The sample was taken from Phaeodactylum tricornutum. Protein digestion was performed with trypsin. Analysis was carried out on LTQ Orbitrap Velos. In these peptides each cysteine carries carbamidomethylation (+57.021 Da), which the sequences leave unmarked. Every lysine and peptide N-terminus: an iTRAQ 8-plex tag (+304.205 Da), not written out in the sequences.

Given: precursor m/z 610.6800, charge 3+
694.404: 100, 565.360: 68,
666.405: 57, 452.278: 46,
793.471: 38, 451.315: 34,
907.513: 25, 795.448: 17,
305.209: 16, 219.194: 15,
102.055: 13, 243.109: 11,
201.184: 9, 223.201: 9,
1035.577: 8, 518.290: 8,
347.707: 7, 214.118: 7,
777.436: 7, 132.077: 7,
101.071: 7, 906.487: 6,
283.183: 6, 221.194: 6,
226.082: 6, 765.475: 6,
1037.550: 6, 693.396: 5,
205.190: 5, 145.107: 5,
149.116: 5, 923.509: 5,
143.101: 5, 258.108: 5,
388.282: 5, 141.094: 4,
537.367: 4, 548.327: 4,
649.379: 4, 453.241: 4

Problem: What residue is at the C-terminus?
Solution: Lysine (K).

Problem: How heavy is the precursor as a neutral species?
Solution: The expression (m/z − 1.00728) × 3 evaluates to 1829.018 Da.

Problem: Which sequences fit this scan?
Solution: FLEVNQETNK
Assignment confidence: very high
Other possibilities: -

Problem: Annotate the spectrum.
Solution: 101.07 = imm Q | 102.06 = imm E | 214.12 = internal VN | 243.11 = internal NQ | 258.11 = internal QE | 283.18 = y2++ | 305.21 = whole tag | 451.32 = y1+ | 452.28 = b1+ | 537.37 = a2+ | 548.33 = y2-NH3+ | 565.36 = b2+ | 649.38 = y3-NH3+ | 666.41 = y3+ | 694.40 = b3+ | 765.48 = a4+ | 777.44 = y4-H2O+ | 793.47 = b4+ | 795.45 = y4+ | 906.49 = y5-NH3+ | 907.51 = b5+ | 923.51 = y5+ | 1035.58 = b6+ | 1037.55 = y6+

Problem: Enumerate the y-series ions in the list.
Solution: y1, y2, y3, y4, y5 and y6.

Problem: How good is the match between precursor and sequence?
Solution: Theoretical m/z = 610.6788, thus error = +2.0 ppm.

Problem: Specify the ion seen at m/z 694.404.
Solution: m/z 694.404 is labelled b3+, which refers to the first 3 residues (FLE), charge 1+.